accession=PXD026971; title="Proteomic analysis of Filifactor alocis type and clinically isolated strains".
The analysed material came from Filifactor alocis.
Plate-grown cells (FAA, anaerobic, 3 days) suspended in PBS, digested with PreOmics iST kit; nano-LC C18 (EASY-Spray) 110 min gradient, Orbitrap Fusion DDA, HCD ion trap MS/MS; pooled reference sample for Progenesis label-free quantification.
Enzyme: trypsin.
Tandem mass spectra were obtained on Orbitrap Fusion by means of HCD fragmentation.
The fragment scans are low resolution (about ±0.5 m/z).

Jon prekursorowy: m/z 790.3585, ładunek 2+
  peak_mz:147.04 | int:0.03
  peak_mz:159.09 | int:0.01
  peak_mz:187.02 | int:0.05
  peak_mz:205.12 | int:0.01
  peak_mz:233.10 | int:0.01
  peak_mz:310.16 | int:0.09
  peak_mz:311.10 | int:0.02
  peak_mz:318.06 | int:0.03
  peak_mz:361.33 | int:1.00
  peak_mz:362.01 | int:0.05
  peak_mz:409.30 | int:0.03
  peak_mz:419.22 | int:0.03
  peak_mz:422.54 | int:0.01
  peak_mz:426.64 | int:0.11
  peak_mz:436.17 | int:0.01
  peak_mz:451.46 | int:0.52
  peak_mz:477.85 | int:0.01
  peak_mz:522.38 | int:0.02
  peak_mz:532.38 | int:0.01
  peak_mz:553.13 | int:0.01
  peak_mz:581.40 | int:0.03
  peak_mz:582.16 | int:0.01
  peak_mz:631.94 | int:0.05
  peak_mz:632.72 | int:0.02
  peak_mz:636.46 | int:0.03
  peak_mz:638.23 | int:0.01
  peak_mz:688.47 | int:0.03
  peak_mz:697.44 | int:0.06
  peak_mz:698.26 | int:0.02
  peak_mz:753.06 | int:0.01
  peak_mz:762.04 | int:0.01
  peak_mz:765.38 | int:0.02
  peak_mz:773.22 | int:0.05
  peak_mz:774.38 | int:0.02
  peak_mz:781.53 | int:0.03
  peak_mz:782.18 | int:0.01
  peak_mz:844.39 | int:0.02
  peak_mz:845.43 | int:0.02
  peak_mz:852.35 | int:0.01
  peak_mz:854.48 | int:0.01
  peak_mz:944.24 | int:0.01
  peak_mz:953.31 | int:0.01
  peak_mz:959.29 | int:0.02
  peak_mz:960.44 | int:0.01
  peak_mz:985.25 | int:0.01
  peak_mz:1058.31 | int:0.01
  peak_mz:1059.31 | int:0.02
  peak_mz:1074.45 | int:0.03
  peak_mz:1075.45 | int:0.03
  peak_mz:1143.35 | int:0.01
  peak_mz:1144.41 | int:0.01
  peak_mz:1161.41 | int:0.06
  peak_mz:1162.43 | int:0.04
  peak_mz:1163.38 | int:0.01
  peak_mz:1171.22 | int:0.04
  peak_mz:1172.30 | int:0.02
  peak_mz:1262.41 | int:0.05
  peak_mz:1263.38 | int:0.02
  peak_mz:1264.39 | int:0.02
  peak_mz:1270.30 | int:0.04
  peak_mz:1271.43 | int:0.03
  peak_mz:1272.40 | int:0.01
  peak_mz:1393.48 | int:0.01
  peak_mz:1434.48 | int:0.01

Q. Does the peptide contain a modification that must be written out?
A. Nope.

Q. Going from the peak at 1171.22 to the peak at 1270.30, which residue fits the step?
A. They sit 99.08 apart, and that matches valine (V) (residue mass 99.07).

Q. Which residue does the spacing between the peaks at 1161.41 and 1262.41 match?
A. Here the gap is 101.00, a match for threonine (T) with its residue mass of 101.05.

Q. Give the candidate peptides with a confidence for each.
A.
#1 GEMTSDDAHNLVYK (near certain, 99%)

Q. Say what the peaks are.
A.
| m/z | ion |
|---|---|
| 147.04 | y1 |
| 187.02 | b2 |
| 310.16 | y2 |
| 318.06 | b3 |
| 409.30 | y3 |
| 419.22 | b4 |
| 581.40 | y10 2+ |
| 631.94 | y11 2+ |
| 636.46 | y5 |
| 688.47 | y12-H2O 2+ |
| 697.44 | y12 2+ |
| 773.22 | y6 |
| 774.38 | y6 isotope |
| 781.53 | precursor-H2O 2+ |
| 959.29 | y8 |
| 960.44 | y8 isotope |
| 1074.45 | y9 |
| 1075.45 | y9 isotope |
| 1161.41 | y10 |
| 1162.43 | y10 isotope |
| 1171.22 | b11 |
| 1172.30 | b11 isotope |
| 1262.41 | y11 |
| 1263.38 | y11 isotope |
| 1270.30 | b12 |
| 1271.43 | b12 isotope |

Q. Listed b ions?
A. b2, b3, b4, b11 and b12.

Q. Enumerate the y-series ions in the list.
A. y1, y2, y3, y5, y6, y8, y9, y10, y11 and y12.

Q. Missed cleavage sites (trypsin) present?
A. The peptide contains none.